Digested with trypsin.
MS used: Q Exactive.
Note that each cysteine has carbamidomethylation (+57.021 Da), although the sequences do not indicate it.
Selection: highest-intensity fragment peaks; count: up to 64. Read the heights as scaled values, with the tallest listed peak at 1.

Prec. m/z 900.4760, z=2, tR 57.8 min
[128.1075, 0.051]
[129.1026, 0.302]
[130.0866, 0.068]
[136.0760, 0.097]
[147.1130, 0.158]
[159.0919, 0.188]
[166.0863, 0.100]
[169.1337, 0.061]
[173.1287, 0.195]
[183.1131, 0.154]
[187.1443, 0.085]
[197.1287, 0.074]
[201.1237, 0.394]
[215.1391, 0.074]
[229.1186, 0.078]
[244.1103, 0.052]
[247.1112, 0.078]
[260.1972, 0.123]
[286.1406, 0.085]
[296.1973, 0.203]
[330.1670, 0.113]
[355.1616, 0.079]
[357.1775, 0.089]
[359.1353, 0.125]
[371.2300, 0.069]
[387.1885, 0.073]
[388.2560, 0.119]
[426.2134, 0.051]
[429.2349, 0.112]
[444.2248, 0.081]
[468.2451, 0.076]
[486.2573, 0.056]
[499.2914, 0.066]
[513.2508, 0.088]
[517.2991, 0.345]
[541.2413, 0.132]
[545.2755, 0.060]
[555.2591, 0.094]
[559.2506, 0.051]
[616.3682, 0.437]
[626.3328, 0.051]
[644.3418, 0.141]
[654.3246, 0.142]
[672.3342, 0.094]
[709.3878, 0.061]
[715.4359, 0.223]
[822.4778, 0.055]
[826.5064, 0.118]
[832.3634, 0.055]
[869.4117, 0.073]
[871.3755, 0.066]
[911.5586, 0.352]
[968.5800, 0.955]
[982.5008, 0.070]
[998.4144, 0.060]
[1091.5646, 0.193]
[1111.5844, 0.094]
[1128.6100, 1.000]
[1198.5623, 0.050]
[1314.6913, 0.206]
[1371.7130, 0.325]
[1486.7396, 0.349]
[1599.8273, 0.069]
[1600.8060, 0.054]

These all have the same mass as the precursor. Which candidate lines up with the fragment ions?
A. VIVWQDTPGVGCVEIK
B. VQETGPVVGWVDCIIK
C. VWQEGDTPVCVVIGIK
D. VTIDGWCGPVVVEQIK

Option D. Matched b and y ion counts: 2 for A, 4 for B, 2 for C and 18 for D.

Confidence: very high, 99%
Fragment ions:
y1-H2O+ 129.1026
y1-NH3+ 130.0866
y1+ 147.1130
Imm-W 159.0919
internal PV-CO 169.1337
a2+ 173.1287
b2-H2O+ 183.1131
internal TI-CO 187.1443
internal PV 197.1287
b2+ 201.1237
internal TI 215.1391
internal ID 229.1186
internal GW 244.1103
y2+ 260.1972
internal IDG 286.1406
b3-H2O+ 296.1973
internal TID 330.1670
internal VEQ 357.1775
internal DGW 359.1353
y3-NH3+ 371.2300
internal TIDG 387.1885
y3+ 388.2560
b4+ 429.2349
b5-H2O+ 468.2451
b5+ 486.2573
y4-H2O+ 499.2914
y4+ 517.2991
y5+ 616.3682
a6+ 644.3418
b6-H2O+ 654.3246
b6+ 672.3342
y6+ 715.4359
b7+ 832.3634
b8-H2O+ 871.3755
y8+ 911.5586
y9+ 968.5800
y10-NH3+ 1111.5844
y10+ 1128.6100
y11+ 1314.6913
y12+ 1371.7130
y13+ 1486.7396
y14+ 1599.8273
y14+ 13C 1600.8060